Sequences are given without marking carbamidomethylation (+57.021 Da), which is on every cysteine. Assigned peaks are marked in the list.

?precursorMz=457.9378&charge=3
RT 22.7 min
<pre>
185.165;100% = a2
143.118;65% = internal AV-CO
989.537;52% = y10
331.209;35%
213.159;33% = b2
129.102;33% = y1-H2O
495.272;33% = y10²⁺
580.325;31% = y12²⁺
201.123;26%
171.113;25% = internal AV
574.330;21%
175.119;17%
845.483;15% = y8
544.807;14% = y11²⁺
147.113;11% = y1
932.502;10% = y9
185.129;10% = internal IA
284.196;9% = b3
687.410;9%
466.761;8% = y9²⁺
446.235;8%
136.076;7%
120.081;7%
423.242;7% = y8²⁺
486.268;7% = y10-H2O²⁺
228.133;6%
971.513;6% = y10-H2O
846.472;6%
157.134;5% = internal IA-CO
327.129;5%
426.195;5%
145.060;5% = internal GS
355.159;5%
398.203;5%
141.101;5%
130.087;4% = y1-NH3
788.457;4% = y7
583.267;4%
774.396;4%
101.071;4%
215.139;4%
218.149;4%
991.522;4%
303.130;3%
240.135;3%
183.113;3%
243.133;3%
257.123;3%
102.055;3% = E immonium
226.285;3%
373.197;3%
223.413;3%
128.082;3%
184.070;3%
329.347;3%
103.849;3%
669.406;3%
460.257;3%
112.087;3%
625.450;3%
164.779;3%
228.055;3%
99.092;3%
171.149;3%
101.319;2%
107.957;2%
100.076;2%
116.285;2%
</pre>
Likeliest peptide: VIAVGSGEVIDGKK, probable, 90%
Mods: none | Elemental formula: C60H106N16O20 | Mass error: +10.7 ppm | Matched intensity: 66% | Bonds covered: 7 of 13 | Source protein: Co-chaperonin GroES (groS, E6MF27) | Position in protein: 40-53 | Precursor neutral mass: 1370.792 Da | Peptide ends: one end was not made by the enzyme | Order not shown by the fragments: V1-I2, E8-K13

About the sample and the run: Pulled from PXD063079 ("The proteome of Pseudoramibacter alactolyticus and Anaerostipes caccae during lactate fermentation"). Species in the dataset: Anaerostipes caccae and Pseudoramibacter alactolyticus. Sample details: material: cells; time: mid-exponential phase. The enzyme used for digestion was trypsin. Tandem mass spectra were obtained on Q Exactive by means of HCD fragmentation.